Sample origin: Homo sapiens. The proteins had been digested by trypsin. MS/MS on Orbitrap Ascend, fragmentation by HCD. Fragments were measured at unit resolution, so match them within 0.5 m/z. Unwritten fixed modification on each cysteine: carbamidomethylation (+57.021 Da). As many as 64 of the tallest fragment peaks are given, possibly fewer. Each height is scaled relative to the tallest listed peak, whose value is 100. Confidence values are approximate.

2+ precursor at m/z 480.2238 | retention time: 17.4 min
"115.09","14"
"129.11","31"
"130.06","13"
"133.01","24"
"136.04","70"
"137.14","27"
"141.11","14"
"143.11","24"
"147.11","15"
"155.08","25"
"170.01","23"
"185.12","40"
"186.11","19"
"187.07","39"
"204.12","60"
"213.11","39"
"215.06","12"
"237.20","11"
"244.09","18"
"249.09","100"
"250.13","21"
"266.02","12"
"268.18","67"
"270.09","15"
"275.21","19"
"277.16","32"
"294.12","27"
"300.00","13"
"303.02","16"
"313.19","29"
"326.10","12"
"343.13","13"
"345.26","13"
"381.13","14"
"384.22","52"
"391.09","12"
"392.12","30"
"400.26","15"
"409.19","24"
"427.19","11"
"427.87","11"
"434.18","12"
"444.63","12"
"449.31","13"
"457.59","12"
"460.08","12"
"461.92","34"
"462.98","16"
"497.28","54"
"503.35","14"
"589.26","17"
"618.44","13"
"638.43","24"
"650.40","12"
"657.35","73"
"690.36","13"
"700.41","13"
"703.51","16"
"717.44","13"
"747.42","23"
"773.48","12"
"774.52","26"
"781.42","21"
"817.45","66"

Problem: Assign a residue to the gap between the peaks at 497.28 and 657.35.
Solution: The match is cysteine (C) with carbamidomethylation: gap 160.07, residue mass 160.03.

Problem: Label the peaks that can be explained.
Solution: 185.12 y1 +R[Label:13C(6)15N(4)] | 313.19 y3 +GA | 384.22 y4 +A | 497.28 y5 +L | 249.09 y5^2+ | 657.35 y6 +C | 817.45 y7 +C | 409.19 y7^2+ | 143.11 b2 +AA | 303.02 b3 +C | 115.09 a2 | 275.21 a3

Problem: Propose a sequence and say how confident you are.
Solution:
  AACCLAGAR[Label:13C(6)15N(4)] 99%

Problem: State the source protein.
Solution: 6-phosphogluconolactonase (PGLS, O95336), residues 30 to 38.